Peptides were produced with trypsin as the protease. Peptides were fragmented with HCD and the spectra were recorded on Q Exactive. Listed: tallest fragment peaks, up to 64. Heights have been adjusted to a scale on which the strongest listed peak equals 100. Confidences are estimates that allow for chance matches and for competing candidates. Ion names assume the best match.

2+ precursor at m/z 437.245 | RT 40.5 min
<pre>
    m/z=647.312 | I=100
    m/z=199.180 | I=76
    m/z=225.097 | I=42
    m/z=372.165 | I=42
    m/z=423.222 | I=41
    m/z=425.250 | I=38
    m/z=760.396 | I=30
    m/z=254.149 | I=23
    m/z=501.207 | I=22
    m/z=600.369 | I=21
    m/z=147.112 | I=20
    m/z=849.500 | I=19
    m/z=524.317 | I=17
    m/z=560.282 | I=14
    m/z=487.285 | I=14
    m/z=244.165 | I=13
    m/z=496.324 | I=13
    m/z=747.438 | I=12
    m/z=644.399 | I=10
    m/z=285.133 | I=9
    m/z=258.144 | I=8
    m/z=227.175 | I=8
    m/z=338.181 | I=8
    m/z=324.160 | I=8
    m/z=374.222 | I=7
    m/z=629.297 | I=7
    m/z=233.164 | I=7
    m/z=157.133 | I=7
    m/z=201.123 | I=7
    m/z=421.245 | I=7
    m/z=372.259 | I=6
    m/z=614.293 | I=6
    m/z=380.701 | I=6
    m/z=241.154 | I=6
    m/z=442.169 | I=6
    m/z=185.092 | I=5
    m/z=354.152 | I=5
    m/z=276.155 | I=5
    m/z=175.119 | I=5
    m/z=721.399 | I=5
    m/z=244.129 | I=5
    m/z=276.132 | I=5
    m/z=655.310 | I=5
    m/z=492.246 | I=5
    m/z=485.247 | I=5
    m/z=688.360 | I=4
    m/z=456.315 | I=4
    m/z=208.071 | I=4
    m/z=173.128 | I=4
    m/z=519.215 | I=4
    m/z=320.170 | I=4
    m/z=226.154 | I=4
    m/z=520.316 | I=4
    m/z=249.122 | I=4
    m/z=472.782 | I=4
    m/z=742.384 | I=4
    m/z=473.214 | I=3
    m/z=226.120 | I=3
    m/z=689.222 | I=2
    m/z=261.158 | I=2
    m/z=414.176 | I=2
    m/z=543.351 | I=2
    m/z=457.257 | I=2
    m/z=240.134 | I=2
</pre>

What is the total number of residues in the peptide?
It contains 7 residues.

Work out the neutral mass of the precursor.
Evaluating 2 × (m/z − 1.00728) gives 872.475 Da.

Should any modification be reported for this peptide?
No reportable modification.

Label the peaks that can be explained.
147.112 y1, 276.155 y2, 423.222 y3, 560.282 y4, 647.312 y5, 324.160 y5^2, 760.396 y6, 380.701 y6^2, 227.175 b2, 258.144 y2-H2O, 629.297 y5-H2O, 742.384 y6-H2O, 199.180 a2, 173.128 IS-CO internal, 201.123 IS internal, 225.097 SH internal, 285.133 HF internal, 320.170 ISH-H2O internal, 338.181 ISH internal, 354.152 SHF-H2O internal, 372.165 SHF internal, 414.176 HFE internal, 485.247 ISHF internal, 501.207 SHFE internal

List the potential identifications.
1. LISHFEK (99%)